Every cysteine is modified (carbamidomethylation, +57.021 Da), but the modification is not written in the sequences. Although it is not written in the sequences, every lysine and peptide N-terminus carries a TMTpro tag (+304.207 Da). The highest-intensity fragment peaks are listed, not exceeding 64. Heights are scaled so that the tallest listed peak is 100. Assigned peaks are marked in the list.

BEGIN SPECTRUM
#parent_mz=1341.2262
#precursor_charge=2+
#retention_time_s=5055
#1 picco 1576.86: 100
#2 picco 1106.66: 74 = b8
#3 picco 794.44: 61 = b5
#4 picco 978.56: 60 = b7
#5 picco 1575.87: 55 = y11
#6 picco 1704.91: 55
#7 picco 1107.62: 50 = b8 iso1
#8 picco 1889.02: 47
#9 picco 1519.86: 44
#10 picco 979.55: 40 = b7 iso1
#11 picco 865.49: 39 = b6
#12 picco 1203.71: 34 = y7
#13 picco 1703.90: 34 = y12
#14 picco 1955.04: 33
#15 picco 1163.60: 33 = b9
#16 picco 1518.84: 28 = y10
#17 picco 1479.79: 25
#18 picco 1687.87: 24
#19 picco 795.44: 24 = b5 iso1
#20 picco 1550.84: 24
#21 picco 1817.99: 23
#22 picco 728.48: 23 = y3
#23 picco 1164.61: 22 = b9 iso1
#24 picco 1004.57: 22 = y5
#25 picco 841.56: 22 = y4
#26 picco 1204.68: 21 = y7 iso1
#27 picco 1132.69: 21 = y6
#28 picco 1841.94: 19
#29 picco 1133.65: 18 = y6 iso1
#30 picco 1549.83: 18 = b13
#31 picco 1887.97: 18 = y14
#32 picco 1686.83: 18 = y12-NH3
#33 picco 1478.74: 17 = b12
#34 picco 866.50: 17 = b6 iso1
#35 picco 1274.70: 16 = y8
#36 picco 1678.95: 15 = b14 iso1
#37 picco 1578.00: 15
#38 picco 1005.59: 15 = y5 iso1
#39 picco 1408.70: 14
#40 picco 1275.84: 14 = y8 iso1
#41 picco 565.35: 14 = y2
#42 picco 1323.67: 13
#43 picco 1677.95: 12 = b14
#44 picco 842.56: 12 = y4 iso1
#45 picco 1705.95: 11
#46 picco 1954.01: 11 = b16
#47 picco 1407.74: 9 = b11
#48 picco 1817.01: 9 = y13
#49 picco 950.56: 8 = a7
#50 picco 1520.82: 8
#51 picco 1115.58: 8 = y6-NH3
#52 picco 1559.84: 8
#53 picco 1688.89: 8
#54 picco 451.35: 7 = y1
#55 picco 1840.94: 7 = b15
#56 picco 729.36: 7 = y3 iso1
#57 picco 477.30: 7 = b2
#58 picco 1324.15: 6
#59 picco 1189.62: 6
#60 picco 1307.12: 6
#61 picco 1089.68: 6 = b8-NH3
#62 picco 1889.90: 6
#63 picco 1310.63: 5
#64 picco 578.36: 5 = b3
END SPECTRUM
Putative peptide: TATTDAIQGPFAAQYLYNK (very strong)
Mods: only the fixed ones | Monoisotopic mass: 2680.4358 Da | Mass error: +0.8 ppm | Intensity explained: 66% | From protein: Branched-chain amino acid ABC transporter, amino acid-binding protein (KY5_1964, A0A291Q5U5) | Protein positions: 166-184 | Taxon: Streptomyces formicae

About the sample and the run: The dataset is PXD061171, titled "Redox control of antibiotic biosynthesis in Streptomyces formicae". In terms of species, the sample is from Streptomyces formicae. Enzyme: trypsin. Peptides were fragmented with CID and the spectra were recorded on Orbitrap Eclipse. MS2 resolution: low (0.5 m/z tolerance).